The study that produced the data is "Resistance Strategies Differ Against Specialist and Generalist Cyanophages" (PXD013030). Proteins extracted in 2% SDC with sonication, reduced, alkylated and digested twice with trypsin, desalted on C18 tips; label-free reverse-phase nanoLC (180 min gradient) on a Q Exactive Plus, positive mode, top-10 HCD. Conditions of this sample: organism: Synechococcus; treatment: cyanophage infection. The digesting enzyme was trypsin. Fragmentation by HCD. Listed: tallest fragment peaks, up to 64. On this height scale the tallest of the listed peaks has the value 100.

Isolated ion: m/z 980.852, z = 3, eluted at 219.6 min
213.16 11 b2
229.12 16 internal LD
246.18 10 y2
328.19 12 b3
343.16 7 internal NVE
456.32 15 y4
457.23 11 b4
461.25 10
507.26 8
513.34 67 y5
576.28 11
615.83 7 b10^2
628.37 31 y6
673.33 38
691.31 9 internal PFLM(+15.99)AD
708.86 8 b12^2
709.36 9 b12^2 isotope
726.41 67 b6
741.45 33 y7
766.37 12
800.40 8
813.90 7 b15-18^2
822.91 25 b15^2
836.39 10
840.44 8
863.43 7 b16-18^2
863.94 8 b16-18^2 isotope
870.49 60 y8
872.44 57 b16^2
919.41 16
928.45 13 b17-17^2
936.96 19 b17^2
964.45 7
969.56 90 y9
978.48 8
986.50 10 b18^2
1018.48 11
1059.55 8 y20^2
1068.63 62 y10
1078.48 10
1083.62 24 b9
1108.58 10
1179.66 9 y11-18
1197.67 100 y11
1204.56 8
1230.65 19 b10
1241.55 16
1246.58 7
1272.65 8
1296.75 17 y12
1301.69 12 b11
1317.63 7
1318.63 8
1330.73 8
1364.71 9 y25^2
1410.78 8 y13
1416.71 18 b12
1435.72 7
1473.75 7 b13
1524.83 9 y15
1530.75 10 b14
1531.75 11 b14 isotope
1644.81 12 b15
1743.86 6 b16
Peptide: VLDELRPFLM(+15.99)ADGGNVEVVELDGPIVK
Confidence in the match: 0.99
PTMs: oxidation on M10; Formula: C131H214N32O42S; Calculated mass: 2939.5314 Da; Intensity explained: 80%; Bonds covered: 21 of 26; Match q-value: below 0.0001